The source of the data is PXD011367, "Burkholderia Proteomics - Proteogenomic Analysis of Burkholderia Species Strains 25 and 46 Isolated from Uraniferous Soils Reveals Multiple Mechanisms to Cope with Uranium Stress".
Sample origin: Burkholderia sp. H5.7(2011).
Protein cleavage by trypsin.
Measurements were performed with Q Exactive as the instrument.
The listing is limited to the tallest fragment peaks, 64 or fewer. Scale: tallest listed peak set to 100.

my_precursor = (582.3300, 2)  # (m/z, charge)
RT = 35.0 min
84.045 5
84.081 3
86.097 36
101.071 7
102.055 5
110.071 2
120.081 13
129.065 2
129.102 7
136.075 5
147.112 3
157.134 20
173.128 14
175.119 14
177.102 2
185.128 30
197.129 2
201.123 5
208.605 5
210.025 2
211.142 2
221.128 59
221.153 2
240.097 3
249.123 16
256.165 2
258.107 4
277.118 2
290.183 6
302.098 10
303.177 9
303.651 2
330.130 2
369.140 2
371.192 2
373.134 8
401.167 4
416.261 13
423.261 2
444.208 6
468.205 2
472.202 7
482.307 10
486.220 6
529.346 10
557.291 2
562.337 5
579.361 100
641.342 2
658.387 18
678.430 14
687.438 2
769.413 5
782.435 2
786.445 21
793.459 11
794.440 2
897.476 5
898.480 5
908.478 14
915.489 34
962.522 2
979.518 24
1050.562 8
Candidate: IAADDVPPPLR
ID confidence: 99%
Elemental formula: C52H86N14O16; Bond coverage: 8 of 10; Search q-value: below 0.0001
Interpreted peaks:
84.045 5 unassigned
84.081 3 unassigned
86.097 36 immonium L/I
101.071 7 unassigned
102.055 5 unassigned
110.071 2 unassigned
120.081 13 unassigned
129.065 2 unassigned
129.102 7 unassigned
136.075 5 unassigned
147.112 3 unassigned
157.134 20 a2
173.128 14 unassigned
175.119 14 y1
177.102 2 unassigned
185.128 30 b2
197.129 2 internal-VP
201.123 5 unassigned
208.605 5 unassigned
210.025 2 unassigned
211.142 2 internal-PL
221.128 59 unassigned
221.153 2 unassigned
240.097 3 unassigned
249.123 16 unassigned
256.165 2 b3
258.107 4 internal-AAD
277.118 2 unassigned
290.183 6 y5^2
302.098 10 internal-ADD
303.177 9 unassigned
303.651 2 unassigned
330.130 2 internal-DDV
369.140 2 unassigned
371.192 2 b4
373.134 8 internal-AADD
401.167 4 internal-ADDV
416.261 13 unassigned
423.261 2 unassigned
444.208 6 unassigned
468.205 2 b5-18
472.202 7 unassigned
482.307 10 y4
486.220 6 b5
529.346 10 unassigned
557.291 2 unassigned
562.337 5 y5-17
579.361 100 y5
641.342 2 unassigned
658.387 18 unassigned
678.430 14 y6
687.438 2 unassigned
769.413 5 unassigned
782.435 2 unassigned
786.445 21 unassigned
793.459 11 y7
794.440 2 unassigned
897.476 5 unassigned
898.480 5 unassigned
908.478 14 y8
915.489 34 unassigned
962.522 2 unassigned
979.518 24 y9
1050.562 8 y10